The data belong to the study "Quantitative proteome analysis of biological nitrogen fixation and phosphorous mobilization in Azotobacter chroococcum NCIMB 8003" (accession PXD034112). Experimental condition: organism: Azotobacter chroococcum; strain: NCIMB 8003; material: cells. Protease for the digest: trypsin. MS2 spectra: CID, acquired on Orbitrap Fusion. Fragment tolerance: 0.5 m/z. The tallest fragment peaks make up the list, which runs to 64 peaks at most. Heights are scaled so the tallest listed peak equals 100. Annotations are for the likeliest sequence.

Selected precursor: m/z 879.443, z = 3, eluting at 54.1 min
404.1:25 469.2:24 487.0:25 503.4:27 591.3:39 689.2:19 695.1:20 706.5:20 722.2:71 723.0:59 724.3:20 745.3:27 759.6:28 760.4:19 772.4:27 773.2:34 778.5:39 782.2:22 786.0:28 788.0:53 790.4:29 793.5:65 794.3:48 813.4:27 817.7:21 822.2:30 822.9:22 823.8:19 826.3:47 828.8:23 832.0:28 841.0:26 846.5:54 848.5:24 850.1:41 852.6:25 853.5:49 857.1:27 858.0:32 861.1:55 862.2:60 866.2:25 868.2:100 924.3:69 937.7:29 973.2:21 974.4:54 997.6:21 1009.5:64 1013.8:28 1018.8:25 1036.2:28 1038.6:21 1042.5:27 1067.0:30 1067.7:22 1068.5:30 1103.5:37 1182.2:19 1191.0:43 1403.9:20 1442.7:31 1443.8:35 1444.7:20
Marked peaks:
| m/z | ion |
|---|---|
| 404.1 | y3 |
| 503.4 | y4 |
| 745.3 | y6 |
| 846.5 | y7 |
| 974.4 | y8 |
| 1103.5 | y9 |
| 1442.7 | y12 |
| 722.2 | y12^2 |
| 786.0 | y13^2 |
| 924.3 | y15^2 |
| 1009.5 | y17^2 |
| 1067.0 | y18^2 |
| 826.3 | y21^3 |
| 790.4 | b7 |
| 832.0 | b14^2 |
| 1067.7 | b18^2 |
| 822.9 | b14-H2O^2 |
Call: C[Carbamidomethyl]PSC[Carbamidomethyl]DAVLYKPELEKTLEVC[Carbamidomethyl]PK, 99%
Modifications: carbamidomethylation on C1, carbamidomethylation on C4 and carbamidomethylation on C20; Molecular formula: C114H186N28O37S3; Calculated monoisotopic mass: 2635.2696 Da; Matched intensity: 31%; Bonds covered: 12 of 21; Observed mass: 2635.307 Da